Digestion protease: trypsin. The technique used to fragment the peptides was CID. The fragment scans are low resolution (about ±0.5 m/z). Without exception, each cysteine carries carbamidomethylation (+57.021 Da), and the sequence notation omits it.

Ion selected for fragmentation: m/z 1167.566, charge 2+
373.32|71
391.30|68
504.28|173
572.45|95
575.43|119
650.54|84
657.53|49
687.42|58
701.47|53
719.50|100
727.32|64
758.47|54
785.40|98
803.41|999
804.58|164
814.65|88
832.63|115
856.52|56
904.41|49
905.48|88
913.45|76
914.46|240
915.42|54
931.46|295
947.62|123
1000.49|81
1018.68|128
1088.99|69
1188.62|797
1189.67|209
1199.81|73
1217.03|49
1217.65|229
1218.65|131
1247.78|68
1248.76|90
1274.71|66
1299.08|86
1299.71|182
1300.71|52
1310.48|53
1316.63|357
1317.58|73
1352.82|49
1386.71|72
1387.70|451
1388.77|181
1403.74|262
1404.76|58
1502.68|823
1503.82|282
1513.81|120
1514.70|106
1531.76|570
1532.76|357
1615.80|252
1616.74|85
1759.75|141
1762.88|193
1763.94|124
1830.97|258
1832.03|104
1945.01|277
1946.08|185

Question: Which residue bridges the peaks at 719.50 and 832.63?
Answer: The residue matching the gap of 113.13 is leucine or isoleucine (L/I), residue mass 113.08.

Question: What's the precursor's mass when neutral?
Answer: The calculation (m/z − 1.00728) × 2 returns 2333.117 Da.

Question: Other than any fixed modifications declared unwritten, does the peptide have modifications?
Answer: No modification to report.

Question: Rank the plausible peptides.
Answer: IESLEFIDAQAGEQPMAIEDK (0.99)

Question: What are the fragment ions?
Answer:
373.32,y3-H2O
391.30,y3
504.28,y4
572.45,b5
575.43,y5
701.47,b6-H2O
719.50,b6
785.40,y7-H2O
803.41,y7
804.58,y7 iso1
832.63,b7
913.45,y8-H2O
914.46,y8-NH3
915.42,y8-NH3 iso1
931.46,y8
947.62,b8
1000.49,b9-H2O
1018.68,b9
1188.62,y11
1189.67,y11 iso1
1199.81,b11-H2O
1217.65,b11
1218.65,b11 iso1
1274.71,b12
1299.71,y12-NH3
1300.71,y12-NH3 iso1
1316.63,y12
1317.58,y12 iso1
1386.71,b13-NH3
1387.70,y13
1388.77,y13 iso1
1403.74,b13
1404.76,b13 iso1
1502.68,y14
1503.82,y14 iso1
1513.81,b14-H2O
1531.76,b14
1532.76,b14 iso1
1615.80,y15
1616.74,y15 iso1
1759.75,b16
1762.88,y16
1763.94,y16 iso1
1830.97,b17
1832.03,b17 iso1

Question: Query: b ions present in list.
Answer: b5, b6, b7, b8, b9, b11, b12, b13, b14, b16 and b17.

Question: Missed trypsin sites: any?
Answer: No site was missed.